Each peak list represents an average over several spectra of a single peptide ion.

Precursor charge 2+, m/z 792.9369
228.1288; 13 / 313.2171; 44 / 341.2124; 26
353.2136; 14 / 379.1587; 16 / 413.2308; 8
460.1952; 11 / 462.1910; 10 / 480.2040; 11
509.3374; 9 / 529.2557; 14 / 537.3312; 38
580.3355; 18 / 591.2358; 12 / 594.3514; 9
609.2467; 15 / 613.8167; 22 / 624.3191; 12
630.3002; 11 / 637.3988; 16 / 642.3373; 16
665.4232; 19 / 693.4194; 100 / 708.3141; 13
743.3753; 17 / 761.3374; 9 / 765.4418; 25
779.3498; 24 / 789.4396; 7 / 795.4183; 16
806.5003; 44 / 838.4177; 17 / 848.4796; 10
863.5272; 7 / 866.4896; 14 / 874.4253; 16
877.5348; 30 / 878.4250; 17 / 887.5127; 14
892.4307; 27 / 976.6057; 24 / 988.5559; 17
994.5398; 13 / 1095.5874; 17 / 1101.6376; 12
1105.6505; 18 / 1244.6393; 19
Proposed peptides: {"LGGIPVGVIAVETQTM": "very strong, 99%"}
Mods: none; Chemical formula: C70H121N17O22S; Share of listed intensity explained: 65%; Bonds covered: 10 of 15
Interpreted peaks: b3+ (228.1288) | a4+ (313.2171) | b4+ (341.2124) | int. PVGV (353.2136) | y3+ (379.1587) | int. IAVE (413.2308) | int. ETQT (460.1952) | y4-H2O+ (462.1910) | y4+ (480.2040) | a6+ (509.3374) | b6+ (537.3312) | y5-H2O+ (591.2358) | b7+ (594.3514) | y5+ (609.2467) | a8+ (665.4232) | b8+ (693.4194) | y6+ (708.3141) | y7-H2O+ (761.3374) | y7+ (779.3498) | b9+ (806.5003) | y8-H2O+ (874.4253) | b10+ (877.5348) | y8+ (892.4307) | b11+ (976.6057) | b12+ (1105.6505) | y12+ (1244.6393)

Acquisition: The sample derives from Zea mays. Precursor fragmentation: CID.